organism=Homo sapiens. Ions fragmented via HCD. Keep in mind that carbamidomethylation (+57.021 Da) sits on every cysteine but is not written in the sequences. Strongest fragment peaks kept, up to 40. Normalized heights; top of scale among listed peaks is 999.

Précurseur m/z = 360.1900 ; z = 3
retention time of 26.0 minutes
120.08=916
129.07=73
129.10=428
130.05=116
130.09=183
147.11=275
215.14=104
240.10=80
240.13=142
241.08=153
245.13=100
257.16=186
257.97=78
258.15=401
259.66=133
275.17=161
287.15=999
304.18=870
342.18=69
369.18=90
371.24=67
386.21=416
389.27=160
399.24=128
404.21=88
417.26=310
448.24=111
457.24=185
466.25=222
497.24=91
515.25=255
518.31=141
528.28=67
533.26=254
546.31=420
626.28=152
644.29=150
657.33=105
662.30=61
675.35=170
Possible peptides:
1. FRLEEEQK (99%)
PTMs: none; Calculated monoisotopic mass: 1077.5455 Da; Share of listed intensity explained: 82%; Bonds covered: 7 of 7; Measured neutral mass: 1077.548 Da; Order not shown by the fragments: none
Peak labels:
mz,ion
120.08,imm. F
129.10,y1-H2O
130.09,y1-NH3
147.11,y1
257.16,y2-H2O
258.15,y2-NH3
275.17,y2
287.15,b2-NH3
304.18,b2
386.21,y3-H2O
389.27,a3
399.24,internal RLE
404.21,y3
417.26,b3
457.24,y7-H2O++
466.25,y7++
515.25,y4-H2O
518.31,a4
528.28,internal RLEE
533.26,y4
546.31,b4
644.29,y5-H2O
662.30,y5
675.35,b5